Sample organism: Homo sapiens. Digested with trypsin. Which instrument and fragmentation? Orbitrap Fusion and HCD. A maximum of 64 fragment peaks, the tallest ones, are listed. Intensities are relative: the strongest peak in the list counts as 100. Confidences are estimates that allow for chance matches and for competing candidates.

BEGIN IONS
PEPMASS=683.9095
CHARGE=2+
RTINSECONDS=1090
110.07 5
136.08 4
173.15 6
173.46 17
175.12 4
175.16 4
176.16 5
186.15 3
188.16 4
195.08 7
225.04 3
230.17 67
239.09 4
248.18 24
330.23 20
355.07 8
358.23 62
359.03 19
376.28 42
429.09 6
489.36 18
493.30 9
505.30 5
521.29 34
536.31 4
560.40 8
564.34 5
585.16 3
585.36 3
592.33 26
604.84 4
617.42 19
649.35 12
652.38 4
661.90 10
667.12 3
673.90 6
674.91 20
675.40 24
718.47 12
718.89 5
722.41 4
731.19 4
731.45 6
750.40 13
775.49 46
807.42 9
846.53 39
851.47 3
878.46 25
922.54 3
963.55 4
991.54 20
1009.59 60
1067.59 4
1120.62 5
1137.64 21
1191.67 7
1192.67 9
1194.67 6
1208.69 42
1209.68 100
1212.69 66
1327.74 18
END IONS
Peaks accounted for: y1 +K[TMT6plex] at 376.28, y2 +L at 489.36, y3 +A at 560.40, y4 +G at 617.42, y5 +T at 718.47, y6 +G at 775.49, y7 +A at 846.53, y8 +Y at 1009.59, y8 2+ at 505.30, b1 +[TMT6plex]-Q at 358.23, b2 +Y at 521.29, b3 +A at 592.33, b4 +G at 649.35, b5 +T at 750.40, b6 +G at 807.42, b7 +A at 878.46, b8 +L at 991.54, a1 at 330.23, a2 at 493.30, a3 at 564.34, a5 at 722.41, a8 at 963.55, precursor-H2O 2+ at 674.91, precursor-NH3 2+ at 675.40, Imm-Y at 136.08, cleaved tag at 230.17
Likeliest peptide: [TMT6plex]-QYAGTGALK[TMT6plex] - 99%
Modifications: a TMT 6/10/11-plex tag on the N-terminus and a TMT 6/10/11-plex tag on K9; Calculated mass: 1365.8022 Da; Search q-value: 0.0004; Protein: Phosphatidylinositol-3-phosphatase SAC1 (SACM1L, Q9NTJ5); Position in protein: 448-456; Residues the ladder does not order: none